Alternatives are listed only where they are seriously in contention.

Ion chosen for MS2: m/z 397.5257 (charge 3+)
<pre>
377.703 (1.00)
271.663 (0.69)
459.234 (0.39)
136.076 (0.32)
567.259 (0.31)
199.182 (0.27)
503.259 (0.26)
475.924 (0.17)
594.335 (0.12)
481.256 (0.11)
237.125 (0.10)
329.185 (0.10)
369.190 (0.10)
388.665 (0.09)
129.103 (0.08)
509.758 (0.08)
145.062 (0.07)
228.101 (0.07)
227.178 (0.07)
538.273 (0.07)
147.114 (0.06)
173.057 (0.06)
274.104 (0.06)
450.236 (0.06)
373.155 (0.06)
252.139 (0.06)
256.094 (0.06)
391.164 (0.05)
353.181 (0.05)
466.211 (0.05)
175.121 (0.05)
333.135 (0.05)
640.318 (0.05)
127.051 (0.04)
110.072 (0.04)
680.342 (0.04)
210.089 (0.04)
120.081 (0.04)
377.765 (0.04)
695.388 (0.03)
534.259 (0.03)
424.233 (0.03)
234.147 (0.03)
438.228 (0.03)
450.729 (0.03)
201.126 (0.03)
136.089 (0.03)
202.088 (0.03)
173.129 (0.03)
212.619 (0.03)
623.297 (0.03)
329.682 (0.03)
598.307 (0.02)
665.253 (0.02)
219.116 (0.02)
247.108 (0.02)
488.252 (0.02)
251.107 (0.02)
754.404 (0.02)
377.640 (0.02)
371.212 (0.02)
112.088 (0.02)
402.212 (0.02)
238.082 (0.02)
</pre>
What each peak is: y1 +R 175.121, y5^2 271.663, y7 +PD 754.404, y7^2 377.703, y8^2 +Y 459.234, y9^2 +T 509.758, y10^2 +G 538.273, b2 +DG 173.057, b3 +T 274.104, y6-17 640.318, y7-17^2 369.190, y8-18^2 450.236, y8-17^2 450.729, b3-18 256.094, a2 145.062, imm(R-17) 112.088, imm(Y) 136.076
Possible sequences: {"DGTYPDGRPGR": 0.99}
Modified residues: none | Chemical formula: C49H75N17O18 | Share of listed intensity explained: 51% | Cleavages seen: 6 of 10 | Protein match: Thiamine biosynthesis protein ThiF (C3Y92_01790, A0A4P6I5N4)

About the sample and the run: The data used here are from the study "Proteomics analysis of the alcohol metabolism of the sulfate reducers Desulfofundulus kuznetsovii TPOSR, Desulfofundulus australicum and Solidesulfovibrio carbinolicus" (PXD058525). Experimental condition: material: cells; genotype: wild type; treatment: electron donor: methanol; dose: 20 mM; medium: sulfate basal medium with cobalt and vitamin B12; time: mid-exponential phase. enzyme=trypsin. MS2 spectra: HCD, acquired on Orbitrap Exploris 480.